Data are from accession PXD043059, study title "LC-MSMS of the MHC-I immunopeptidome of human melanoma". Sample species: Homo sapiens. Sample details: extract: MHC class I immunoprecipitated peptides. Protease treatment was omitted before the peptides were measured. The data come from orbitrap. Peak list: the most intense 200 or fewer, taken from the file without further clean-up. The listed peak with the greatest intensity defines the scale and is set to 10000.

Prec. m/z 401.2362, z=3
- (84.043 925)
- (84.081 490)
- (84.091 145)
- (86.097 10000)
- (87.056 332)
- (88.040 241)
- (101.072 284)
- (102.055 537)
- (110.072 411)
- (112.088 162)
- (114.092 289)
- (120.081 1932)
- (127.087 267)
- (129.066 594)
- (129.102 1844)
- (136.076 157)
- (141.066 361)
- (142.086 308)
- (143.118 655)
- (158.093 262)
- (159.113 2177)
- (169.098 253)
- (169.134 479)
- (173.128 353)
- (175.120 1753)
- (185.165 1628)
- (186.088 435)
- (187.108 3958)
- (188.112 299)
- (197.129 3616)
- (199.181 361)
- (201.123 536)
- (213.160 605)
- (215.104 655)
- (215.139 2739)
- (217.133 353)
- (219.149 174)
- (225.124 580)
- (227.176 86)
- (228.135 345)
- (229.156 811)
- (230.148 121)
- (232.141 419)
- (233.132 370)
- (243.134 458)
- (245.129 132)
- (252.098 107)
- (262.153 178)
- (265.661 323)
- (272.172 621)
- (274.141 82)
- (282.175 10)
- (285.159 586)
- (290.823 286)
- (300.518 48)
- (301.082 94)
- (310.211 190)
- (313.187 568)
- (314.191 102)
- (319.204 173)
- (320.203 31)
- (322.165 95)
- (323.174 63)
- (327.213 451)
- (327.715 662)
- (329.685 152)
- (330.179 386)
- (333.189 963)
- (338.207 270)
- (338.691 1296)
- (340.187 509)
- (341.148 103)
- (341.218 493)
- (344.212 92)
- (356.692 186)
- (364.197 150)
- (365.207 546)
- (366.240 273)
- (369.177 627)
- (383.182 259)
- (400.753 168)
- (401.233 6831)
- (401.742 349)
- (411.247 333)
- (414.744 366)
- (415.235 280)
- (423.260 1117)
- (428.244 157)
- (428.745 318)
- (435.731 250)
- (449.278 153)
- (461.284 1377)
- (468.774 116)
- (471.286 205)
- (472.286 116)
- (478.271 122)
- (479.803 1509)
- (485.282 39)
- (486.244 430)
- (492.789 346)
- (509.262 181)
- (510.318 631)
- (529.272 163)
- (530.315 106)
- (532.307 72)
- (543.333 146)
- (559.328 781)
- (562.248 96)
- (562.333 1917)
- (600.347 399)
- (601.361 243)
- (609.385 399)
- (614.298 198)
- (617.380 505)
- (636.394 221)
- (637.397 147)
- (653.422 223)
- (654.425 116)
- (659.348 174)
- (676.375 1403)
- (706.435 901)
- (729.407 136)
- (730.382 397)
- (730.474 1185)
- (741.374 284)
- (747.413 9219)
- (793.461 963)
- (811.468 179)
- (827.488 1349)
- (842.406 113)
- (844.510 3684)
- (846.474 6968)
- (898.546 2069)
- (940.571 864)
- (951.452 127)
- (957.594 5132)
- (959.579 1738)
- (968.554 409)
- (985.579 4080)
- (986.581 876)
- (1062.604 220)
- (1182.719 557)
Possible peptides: {"ELIVANTKTGR": "confident, 99%"}
Mods: none; Elemental formula: C51H92N16O17; Intensity explained: 47%; Protein: Ribosomal biogenesis protein LAS1L (LAS1L, Q9Y4W2); Location: 425-435; Species: Homo sapiens
Identified fragments: immonium E-18 = 84.04 | immonium K-17 = 84.08 | immonium L/I = 86.10 | immonium N = 87.06 | a1 = 102.06 | immonium R-17 = 112.09 | y1-17 = 158.09 | y1 = 175.12 | int. IV-28 = 185.17 | int. AN = 186.09 | int. LI-28 = 199.18 | int. IV = 213.16 | a2 = 215.14 | b2-18 = 225.12 | int. LI = 227.18 | int. TK = 230.15 | y2 = 232.14 | b2 = 243.13 | int. VAN = 285.16 | y6-18^2+ = 329.69 | y6-17^2+ = 330.18 | y3 = 333.19 | b3-18 = 338.21 | y6^2+ = 338.69 | y7-18^2+ = 365.21 | parent^3+ = 401.23 | y8-18^2+ = 414.74 | y8-17^2+ = 415.24 | y4 = 461.28 | y9-18^2+ = 471.29 | y5 = 562.33 | y6-17 = 659.35 | y6 = 676.38 | y7-18 = 729.41 | y7-17 = 730.38 | y7 = 747.41 | y8 = 846.47